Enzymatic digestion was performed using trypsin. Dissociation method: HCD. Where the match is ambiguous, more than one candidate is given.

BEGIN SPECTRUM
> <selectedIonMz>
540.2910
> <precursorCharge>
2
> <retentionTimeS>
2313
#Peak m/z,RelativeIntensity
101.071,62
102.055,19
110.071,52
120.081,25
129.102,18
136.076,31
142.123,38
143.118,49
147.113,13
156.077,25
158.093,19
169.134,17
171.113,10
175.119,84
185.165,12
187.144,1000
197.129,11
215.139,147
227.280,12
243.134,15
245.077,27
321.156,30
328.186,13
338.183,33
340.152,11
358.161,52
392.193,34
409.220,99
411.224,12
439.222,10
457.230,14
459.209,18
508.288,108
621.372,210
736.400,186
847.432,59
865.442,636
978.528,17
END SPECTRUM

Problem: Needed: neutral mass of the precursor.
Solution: By the relation M = (m/z − 1.00728) × 2, M is 1078.567 Da.

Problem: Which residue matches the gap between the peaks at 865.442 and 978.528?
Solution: For a gap of 113.086, the match is leucine or isoleucine (L/I), with residue mass 113.084.

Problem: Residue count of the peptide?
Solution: Residues: 9.

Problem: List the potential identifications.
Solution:
  TIEDLVAYR, 99%

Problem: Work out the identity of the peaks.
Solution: 175.119 -> y1 +R; 338.183 -> y2 +Y; 409.220 -> y3 +A; 508.288 -> y4 +V; 621.372 -> y5 +L; 736.400 -> y6 +D; 865.442 -> y7 +E; 978.528 -> y8 +I; 215.139 -> b2 +TI; 459.209 -> b4 +ED; 158.093 -> y1-17; 321.156 -> y2-17; 392.193 -> y3-17; 847.432 -> y7-18; 197.129 -> b2-18; 187.144 -> a2; 143.118 -> VA-28 internal; 171.113 -> VA internal; 243.134 -> IE internal; 245.077 -> ED internal; 328.186 -> DLV internal; 340.152 -> IED-18 internal; 358.161 -> IED internal; 457.230 -> EDLV internal; 102.055 -> imm. E; 136.076 -> imm. Y

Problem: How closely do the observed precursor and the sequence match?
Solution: theoretical_mz=540.2902; error=+1.5 ppm.

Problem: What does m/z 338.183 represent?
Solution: The peak at m/z 338.183 is y2: the last 2 residues (YR), charge 1+.

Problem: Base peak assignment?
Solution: m/z 187.144 is labelled a2, which refers to the first 2 residues (TI), charge 1+, minus CO.

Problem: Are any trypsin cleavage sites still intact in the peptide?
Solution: It has none.